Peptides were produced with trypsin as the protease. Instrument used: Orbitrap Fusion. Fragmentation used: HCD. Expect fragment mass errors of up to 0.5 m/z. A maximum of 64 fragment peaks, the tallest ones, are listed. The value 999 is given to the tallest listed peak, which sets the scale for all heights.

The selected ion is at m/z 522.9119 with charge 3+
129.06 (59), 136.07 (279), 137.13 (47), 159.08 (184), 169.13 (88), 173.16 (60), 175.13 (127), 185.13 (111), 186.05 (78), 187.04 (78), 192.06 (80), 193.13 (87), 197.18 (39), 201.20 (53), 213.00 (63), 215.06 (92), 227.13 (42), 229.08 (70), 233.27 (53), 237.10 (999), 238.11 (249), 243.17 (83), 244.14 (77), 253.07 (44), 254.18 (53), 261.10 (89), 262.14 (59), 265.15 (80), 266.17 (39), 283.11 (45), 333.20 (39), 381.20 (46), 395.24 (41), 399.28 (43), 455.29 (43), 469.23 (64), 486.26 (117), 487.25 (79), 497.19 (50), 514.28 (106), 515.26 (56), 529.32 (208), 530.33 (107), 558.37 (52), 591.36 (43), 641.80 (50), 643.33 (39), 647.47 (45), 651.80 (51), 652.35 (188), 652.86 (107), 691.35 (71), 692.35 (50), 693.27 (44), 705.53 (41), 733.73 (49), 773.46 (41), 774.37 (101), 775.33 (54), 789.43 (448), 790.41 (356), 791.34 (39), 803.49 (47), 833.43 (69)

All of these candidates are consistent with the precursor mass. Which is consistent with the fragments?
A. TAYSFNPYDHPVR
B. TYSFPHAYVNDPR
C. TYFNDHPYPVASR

Best fit: C
Matches (b and y ions) = 7 for A, 5 for B and 11 for C.

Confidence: 99%
Fragment matches:
237.10	a2+
789.43	y7+
136.07	imm Y
529.32	y5+
175.13	y1+
265.15	b2+
651.80	y11++
333.20	y3+